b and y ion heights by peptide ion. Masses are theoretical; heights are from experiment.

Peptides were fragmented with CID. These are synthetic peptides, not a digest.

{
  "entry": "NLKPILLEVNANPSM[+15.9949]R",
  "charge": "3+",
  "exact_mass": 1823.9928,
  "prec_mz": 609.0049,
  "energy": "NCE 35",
  "masses": [175.119,205.097,227.145,228.134,253.623,322.154,340.229,346.163,356.229,396.771,403.185,409.186,452.719,453.282,461.292,506.239,510.826,517.240,566.366,567.848,603.366,620.282,630.324,660.388,679.450,686.866,691.319,708.914,735.393,752.430,792.534,799.440,805.362,825.948,855.982,904.431,921.577,1020.645,1033.473,1134.688,1205.725,1319.768,1469.778],
  "heights": [1,1,2,4,4,5,2,4,5,7,6,6,19,7,46,100,52,34,16,32,11,77,4,74,15,1,32,7,2,4,22,5,65,10,4,8,36,10,2,2,1,2,1],
  "label": ["y1","y3++","b4++","b2","y4++","y2","b6++","y6++","b3","b7++","y7++","y3","y8++","b4","b8++","y4","b9++","y9++","b5","b10++","b11++","y5","y11++","b12++","b6","y12++","y6","b13++","y13++","b14++","b7","y14++","y7","b15++","y15++","y8","b8","b9","y9","b10","b11","b12","y13"]
}

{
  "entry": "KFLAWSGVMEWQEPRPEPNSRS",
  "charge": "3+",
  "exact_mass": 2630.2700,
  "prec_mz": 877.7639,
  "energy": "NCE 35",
  "masses": [262.151,276.171,345.164,349.183,367.205,389.255,393.691,445.250,460.292,463.226,520.268,560.279,584.789,646.371,689.321,732.361,733.403,741.858,786.374,790.425,796.882,806.379,845.408,871.899,889.493,921.434,923.459,942.475,949.944,993.460,1020.534,1036.507,1039.528,1086.500,1122.019,1149.576,1168.571,1178.561,1185.570,1252.095,1263.621,1296.629,1335.655,1463.714,1482.708,1592.757,1689.809],
  "heights": [2,2,1,1,1,4,2,5,9,2,29,15,6,14,2,13,10,31,18,14,16,20,43,7,4,7,3,3,57,90,2,11,14,88,86,10,4,66,5,100,3,1,2,2,1,3,1],
  "label": ["y2","b2","y6++","y3","b6++","b3","y7++","b8++","b4","y4","y9++","y5","y10++","b5","y6","b12++","b6","y12++","y7","b7","b13++","y13++","b14++","y14++","b8","y15++","b15++","y8","y16++","y17++","b9","b17++","y9","y18++","y19++","b10","y10","y20++","b20++","y21++","b21++","y11","b11","b12","y12","b13","b14"]
}

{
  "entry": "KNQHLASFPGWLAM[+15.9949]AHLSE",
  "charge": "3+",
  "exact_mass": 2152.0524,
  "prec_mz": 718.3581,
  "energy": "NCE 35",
  "masses": [235.092,243.121,243.145,278.640,311.177,346.696,348.177,352.158,371.204,387.676,390.212,444.218,463.746,485.235,508.263,512.272,537.258,540.783,556.273,614.295,621.347,633.823,687.829,690.365,692.384,703.308,725.883,731.345,774.345,779.416,799.401,823.406,834.919,887.429,891.935,903.449,926.484,955.965,959.991,1012.986,1023.537,1073.508,1080.558,1130.530,1227.583,1266.638,1374.651,1532.720,1645.804],
  "heights": [3,1,1,1,3,4,2,1,2,2,4,6,23,5,4,7,6,14,9,86,15,65,15,100,11,18,2,3,49,5,11,4,6,33,2,5,39,2,8,4,1,7,6,6,16,2,1,1,1],
  "label": ["y2","y4++","b2","y5++","b5++","b6++","y3","y6++","b3","y7++","b7++","y8++","b8++","y4","b4","b9++","y9++","b10++","y5","y11++","b5","b11++","y12++","b12++","b6","y6","b13++","y13++","y7","b7","b14++","y15++","b15++","y8","y16++","b16++","b8","y17++","b17++","y18++","b9","y9","b10","y10","y11","b11","y12","y14","y15"]
}

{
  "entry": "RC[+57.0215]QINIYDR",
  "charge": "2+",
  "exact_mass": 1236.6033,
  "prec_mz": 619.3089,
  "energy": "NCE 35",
  "masses": [175.119,290.146,317.139,336.666,340.672,393.208,397.214,445.198,453.209,461.243,532.253,541.258,558.282,566.293,672.325,680.336,785.409,793.420,921.479,948.472,1063.499,1081.510],
  "heights": [8,2,2,1,1,2,1,5,5,1,1,3,8,7,17,7,27,7,12,15,100,24],
  "label": ["y1","y2","b2","b5++","y5++","b6++","y6++","b3","y3","y7++","b8++","y8++","b4","y4","b5","y5","b6","y6","y7","b7","b8","y8"]
}